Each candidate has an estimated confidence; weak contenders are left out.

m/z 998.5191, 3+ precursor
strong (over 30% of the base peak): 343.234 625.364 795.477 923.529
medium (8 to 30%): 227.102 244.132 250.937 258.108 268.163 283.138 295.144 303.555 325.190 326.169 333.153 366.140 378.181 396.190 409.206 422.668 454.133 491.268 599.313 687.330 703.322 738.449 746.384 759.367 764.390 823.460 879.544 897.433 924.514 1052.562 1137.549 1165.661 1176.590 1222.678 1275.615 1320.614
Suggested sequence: FFTLPGTPVFSYGDEIGLEGAGLPGQPVK (prob. 90%)
Modified residues: none
Molecular formula: C141H209N31O41
Monoisotopic mass: 2992.5222 Da
Error: +4.4 ppm
Matched intensity: 62%
Backbone bonds with an ion: 11 of 28
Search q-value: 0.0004
Source protein: SLC3A2 protein (SLC3A2, Q08DL0)
Position in protein: 399-427
Taxon: Bos taurus
Neutral mass: 2992.535 Da
Termini: one end was not made by the enzyme
Stretches of unproven order: L4-T7, P8-I16, G20-A21, P24-Q26, P27-K29
Interpreted peaks: int(EGA) 258.108, int(LPG) 268.163, int(PGQ) 283.138, b2 295.144, y3 343.234, b3-18 378.181, b3 396.190, b4-18 491.268, y6 625.364, y7 738.449, b7-18 746.384, b7 764.390, y8 795.477, y10 923.529, y11 1052.562, y12 1165.661, y13 1222.678

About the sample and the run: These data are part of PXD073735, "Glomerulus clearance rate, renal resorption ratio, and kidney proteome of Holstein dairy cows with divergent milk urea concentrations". Taxon: Bos taurus. Conditions of this sample: strain: German Holstein; material: kidney cortex and medulla; medium: total mixed ration, 15% crude protein. For digestion, trypsin was used. Spectra from Q Exactive HF.